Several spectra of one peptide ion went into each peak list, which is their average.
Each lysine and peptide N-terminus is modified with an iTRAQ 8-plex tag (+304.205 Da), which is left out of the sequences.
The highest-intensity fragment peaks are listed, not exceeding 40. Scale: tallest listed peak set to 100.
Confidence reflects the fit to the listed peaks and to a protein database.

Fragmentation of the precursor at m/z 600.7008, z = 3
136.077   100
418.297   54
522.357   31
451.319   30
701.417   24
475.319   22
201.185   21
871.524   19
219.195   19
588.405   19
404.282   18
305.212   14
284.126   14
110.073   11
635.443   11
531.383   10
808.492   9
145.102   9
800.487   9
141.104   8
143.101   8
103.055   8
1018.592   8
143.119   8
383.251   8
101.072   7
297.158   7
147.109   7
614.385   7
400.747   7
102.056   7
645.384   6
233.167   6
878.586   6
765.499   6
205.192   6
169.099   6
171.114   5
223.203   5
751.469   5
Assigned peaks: 102.056 imm(E) | 284.126 internal PGE | 305.212 whole tag | 418.297 b1 | 451.319 y1 | 522.357 y2 | 635.443 y3 | 701.417 b4 | 800.487 b5 | 871.524 b6 | 1018.592 b7
Peptide matches: {"LPGEVAFFIAK": 0.99}
Cleavages seen: 8 of 10
Protein: Chromosomal replication initiator protein DnaA (dnaA, P03004)
Residues: 317-327

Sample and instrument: The sample derives from Escherichia coli. Precursor fragmentation: HCD.